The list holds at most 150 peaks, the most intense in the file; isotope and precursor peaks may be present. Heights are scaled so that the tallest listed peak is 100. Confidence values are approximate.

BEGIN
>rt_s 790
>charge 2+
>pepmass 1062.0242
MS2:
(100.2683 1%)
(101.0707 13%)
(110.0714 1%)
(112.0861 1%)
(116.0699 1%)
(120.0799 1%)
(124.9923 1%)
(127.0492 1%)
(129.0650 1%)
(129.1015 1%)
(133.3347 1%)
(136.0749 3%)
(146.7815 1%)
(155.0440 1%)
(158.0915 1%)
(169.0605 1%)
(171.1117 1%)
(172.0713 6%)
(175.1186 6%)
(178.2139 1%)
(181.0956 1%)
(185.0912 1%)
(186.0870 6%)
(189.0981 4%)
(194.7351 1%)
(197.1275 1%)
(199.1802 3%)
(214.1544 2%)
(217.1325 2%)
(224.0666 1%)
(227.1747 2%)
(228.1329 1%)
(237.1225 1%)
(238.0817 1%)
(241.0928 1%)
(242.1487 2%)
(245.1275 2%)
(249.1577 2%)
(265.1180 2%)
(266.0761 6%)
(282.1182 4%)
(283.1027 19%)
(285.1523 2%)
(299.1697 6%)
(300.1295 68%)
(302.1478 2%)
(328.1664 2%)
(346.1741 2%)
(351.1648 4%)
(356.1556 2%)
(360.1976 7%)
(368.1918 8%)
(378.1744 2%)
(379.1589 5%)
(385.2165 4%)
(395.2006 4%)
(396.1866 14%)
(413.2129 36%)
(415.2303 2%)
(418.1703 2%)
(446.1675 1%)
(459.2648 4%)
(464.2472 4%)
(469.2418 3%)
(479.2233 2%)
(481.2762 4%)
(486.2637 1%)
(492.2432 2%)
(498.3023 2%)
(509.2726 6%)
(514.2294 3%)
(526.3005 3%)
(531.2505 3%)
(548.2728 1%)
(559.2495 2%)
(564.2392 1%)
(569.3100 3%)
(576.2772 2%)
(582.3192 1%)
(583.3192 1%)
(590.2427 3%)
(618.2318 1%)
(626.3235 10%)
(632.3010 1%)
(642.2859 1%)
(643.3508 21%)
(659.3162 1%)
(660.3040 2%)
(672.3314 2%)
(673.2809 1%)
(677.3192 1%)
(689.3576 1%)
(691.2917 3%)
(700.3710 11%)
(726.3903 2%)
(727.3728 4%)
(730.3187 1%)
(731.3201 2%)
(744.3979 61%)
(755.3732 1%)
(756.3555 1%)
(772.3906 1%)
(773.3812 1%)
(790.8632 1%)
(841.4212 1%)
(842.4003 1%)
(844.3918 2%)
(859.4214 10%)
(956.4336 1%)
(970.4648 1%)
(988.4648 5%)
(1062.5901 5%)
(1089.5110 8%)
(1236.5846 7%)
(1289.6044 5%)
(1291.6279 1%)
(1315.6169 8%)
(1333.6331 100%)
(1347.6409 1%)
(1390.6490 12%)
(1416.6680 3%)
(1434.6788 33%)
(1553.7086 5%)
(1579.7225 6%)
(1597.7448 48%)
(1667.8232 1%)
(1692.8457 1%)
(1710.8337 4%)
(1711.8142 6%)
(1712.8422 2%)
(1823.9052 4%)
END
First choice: NGQLIYTPFTEDTPSVGQR - secure, 99%
PTMs: none
Molecular formula: C93H143N25O32
Error: +0.4 ppm
Bond coverage: 15 of 18
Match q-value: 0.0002
Order not shown by the fragments: N1-G2, P14-S15, G17-Q18
Peak annotations: 175.1186 y1 +R, 360.1976 y3 +GQ, 459.2648 y4 +V, 643.3508 y6 +PS, 744.3979 y7 +T, 859.4214 y8 +D, 988.4648 y9 +E, 1089.5110 y10 +T, 1236.5846 y11 +F, 1333.6331 y12 +P, 1434.6788 y13 +T, 1597.7448 y14 +Y, 1710.8337 y15 +I, 1823.9052 y16 +L, 172.0713 b2 +NG, 300.1295 b3 +Q, 413.2129 b4 +L, 526.3005 b5 +I, 689.3576 b6 +Y, 158.0915 y1-17, 626.3235 y6-17, 726.3903 y7-18, 727.3728 y7-17, 841.4212 y8-18, 842.4003 y8-17, 970.4648 y9-18, 1315.6169 y12-18, 1416.6680 y13-18, 1579.7225 y14-18, 790.8632 y14-17(2+), 155.0440 b2-17, 282.1182 b3-18, 283.1027 b3-17, 395.2006 b4-18, 396.1866 b4-17, 509.2726 b5-17, 672.3314 b6-17, 772.3906 b7-18, 773.3812 b7-17, 385.2165 a4, 498.3023 a5, 185.0912 PS internal, 186.0870 GQ internal, 199.1802 LI-28 internal, 214.1544 QL-28 internal, 217.1325 PF-28 internal, 227.1747 LI internal, 237.1225 YT-28 internal, 242.1487 QL internal, 245.1275 PF internal, 265.1180 YT internal, 285.1523 VGQ internal, 299.1697 GQL internal, 328.1664 TPF-18 internal, 346.1741 TPF internal, 469.2418 PSVGQ internal, 590.2427 PFTED internal, 691.2917 PFTEDT internal, 101.0707 imm(Q), 112.0861 imm(R-17), 120.0799 imm(F), 136.0749 imm(Y)

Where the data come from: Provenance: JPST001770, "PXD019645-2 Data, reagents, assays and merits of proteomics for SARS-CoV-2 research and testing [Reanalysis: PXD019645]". The proteins underwent trypsin digestion. Note that the instrument was Orbitrap Fusion Lumos.